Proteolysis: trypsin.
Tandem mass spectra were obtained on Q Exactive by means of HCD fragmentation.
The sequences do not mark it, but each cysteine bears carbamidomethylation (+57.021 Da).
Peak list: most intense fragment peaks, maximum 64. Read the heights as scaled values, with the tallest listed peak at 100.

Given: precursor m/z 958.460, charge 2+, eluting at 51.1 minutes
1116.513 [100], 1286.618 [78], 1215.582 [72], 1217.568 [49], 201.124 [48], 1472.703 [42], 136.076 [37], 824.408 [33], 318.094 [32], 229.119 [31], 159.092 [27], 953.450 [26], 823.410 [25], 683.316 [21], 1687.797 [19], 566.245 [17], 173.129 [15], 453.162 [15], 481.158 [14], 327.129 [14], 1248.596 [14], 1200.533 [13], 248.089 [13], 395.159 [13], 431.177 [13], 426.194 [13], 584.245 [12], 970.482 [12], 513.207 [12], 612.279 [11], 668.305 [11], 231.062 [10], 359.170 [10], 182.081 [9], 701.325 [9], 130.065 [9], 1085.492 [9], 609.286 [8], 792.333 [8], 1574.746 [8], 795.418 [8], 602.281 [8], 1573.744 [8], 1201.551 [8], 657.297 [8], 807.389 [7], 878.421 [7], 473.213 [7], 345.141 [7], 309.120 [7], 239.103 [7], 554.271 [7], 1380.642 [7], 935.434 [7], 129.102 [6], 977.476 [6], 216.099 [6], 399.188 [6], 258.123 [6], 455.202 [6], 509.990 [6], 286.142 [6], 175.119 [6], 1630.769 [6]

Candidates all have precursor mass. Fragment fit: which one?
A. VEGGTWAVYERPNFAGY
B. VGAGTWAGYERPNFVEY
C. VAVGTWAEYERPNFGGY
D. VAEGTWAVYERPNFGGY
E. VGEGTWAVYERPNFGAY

Answer: A (VEGGTWAVYERPNFAGY). Number of matched b and y ions: 16 for A, 1 for B, 3 for C, 4 for D and 13 for E.

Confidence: 99%
Explained peaks: 182.081 = y1 | 239.103 = y2 | 668.305 = y6 | 824.408 = y7 | 953.450 = y8 | 1116.513 = y9 | 1215.582 = y10 | 1286.618 = y11 | 1472.703 = y12 | 1573.744 = y13 | 1630.769 = y14 | 1687.797 = y15 | 229.119 = b2 | 286.142 = b3 | 701.325 = b7 | 1248.596 = b11 | 935.434 = y8-H2O | 426.194 = b5-H2O | 612.279 = b6-H2O | 683.316 = b7-H2O | 201.124 = a2 | 216.099 = GGT internal | 258.123 = WA internal | 345.141 = EGGT internal | 359.170 = TWA internal | 136.076 = imm(Y) | 159.092 = imm(W) | 1574.746 = y13 iso1